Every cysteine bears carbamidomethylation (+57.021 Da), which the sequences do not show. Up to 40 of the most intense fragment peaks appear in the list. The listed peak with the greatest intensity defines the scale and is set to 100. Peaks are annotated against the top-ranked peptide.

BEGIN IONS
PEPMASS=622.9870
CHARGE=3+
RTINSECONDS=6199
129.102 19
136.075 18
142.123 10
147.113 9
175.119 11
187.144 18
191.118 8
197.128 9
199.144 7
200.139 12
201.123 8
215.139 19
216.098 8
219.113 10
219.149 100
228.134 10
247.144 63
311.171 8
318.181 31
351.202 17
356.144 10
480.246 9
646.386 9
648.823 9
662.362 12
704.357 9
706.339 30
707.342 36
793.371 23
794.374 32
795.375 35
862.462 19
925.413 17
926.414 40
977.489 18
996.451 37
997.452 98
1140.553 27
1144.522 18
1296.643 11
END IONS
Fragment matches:
- y9, 1140.553
- y7, 862.462
- b2, 215.139
- imm(Y), 136.075
- a2, 187.144
- y8, 977.489
- y3-NH3++, 200.139
- y11, 1296.643
- y1, 175.119
- b2-H2O, 197.128
- y11++, 648.823
- y5, 646.386
- y8-H2O++, 480.246
- b3-H2O, 311.171
Top candidate: LTNLEGVYN[Deamidated]SETEKLR
Chance of being right: 0.90
Runners-up: none
Monoisotopic mass: 1865.9371 Da
Error: +1.1 ppm
Share of listed intensity explained: 22%

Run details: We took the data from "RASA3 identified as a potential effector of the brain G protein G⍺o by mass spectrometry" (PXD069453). Sample: Mus musculus. Experimental condition: material: whole brain lysate immunoprecipitate; treatment: control IgG IP; extract: gel plug in-gel tryptic digest. The digest was prepared with trypsin. The instrument used was Q Exactive Plus.